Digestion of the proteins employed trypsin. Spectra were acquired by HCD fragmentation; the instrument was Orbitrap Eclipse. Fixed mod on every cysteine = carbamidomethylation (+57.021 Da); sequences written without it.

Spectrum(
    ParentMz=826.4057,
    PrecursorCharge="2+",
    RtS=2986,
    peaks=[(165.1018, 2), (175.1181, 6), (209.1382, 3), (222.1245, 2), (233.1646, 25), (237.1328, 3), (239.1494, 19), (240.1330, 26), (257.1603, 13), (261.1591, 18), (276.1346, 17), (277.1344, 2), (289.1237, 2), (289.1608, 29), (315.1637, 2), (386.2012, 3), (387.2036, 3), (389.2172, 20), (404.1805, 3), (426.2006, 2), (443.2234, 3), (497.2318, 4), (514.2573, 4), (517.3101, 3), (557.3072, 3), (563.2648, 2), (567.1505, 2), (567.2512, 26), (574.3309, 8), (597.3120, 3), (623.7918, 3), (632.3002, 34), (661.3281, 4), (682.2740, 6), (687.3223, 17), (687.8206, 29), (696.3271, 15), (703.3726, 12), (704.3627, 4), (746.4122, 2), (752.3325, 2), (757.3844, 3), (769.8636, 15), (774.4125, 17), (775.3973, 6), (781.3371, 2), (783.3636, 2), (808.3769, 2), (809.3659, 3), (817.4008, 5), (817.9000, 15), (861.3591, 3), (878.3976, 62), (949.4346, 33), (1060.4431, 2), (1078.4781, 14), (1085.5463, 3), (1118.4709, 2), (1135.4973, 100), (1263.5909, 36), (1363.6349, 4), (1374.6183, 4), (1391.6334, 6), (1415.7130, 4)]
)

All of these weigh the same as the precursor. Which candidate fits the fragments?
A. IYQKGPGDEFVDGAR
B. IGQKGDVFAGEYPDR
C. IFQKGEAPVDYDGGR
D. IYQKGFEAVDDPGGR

C
Matched b and y ions per candidate: 2 for A, 4 for B, 22 for C and 4 for D.

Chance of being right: 99%
Peak labels:
175.1181,y_1
289.1608,y_3
567.2512,y_5
682.2740,y_6
781.3371,y_7
878.3976,y_8
949.4346,y_9
1078.4781,y_10
1135.4973,y_11
1263.5909,y_12
632.3002,y_12^2
1391.6334,y_13
696.3271,y_13^2
769.8636,y_14^2
261.1591,b_2
389.2172,b_3
517.3101,b_4
574.3309,b_5
703.3726,b_6
774.4125,b_7
1085.5463,b_10
1363.6349,b_12
1118.4709,y_11-17
623.7918,y_12-17^2
1374.6183,y_13-17
687.3223,y_13-18^2
687.8206,y_13-17^2
557.3072,b_5-17
757.3844,b_7-17
233.1646,a_2
746.4122,a_7
817.4008,precursor-18^2
817.9000,precursor-17^2
257.1603,int(QK)
276.1346,int(FQ)
315.1637,int(KGE)
386.2012,int(KGEA)
443.2234,int(QKGE)